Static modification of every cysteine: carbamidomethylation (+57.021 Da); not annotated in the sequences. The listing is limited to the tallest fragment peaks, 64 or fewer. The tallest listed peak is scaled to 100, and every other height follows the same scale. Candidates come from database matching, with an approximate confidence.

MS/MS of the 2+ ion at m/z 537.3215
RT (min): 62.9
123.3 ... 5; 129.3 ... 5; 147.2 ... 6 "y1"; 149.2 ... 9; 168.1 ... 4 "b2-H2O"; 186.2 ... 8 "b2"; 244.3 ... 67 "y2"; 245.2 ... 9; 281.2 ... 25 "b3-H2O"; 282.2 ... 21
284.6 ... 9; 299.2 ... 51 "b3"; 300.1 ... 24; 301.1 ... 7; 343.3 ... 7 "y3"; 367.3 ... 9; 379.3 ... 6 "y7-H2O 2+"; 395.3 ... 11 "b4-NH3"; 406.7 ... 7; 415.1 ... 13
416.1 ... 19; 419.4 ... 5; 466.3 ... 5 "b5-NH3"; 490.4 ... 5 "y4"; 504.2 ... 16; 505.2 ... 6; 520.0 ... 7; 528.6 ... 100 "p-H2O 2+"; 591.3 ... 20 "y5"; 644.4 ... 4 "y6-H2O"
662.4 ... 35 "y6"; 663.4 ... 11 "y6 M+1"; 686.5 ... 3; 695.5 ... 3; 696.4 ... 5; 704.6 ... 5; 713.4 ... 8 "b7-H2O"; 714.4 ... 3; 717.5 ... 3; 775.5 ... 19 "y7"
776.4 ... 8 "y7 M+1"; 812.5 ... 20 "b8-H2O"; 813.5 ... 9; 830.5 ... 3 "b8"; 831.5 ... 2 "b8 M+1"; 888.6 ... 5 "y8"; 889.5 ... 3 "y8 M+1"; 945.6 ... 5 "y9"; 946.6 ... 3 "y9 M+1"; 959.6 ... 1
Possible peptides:
  QGLLATFVPK, probability 0.99
Formula: C51H84N12O13; Theoretical neutral mass: 1072.6281 Da; Precursor error: +0.3 ppm; Backbone bonds with an ion: 9 of 9; Stretches of unproven order: none

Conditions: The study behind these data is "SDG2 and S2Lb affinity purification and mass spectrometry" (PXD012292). The analysed material came from Arabidopsis thaliana. Conditions of this sample: material: seedlings; time: 10 days old. Digestion was done with trypsin. The experiment used Orbitrap Fusion as its mass spectrometer. Low-resolution MS/MS; allow 0.5 m/z on fragment masses.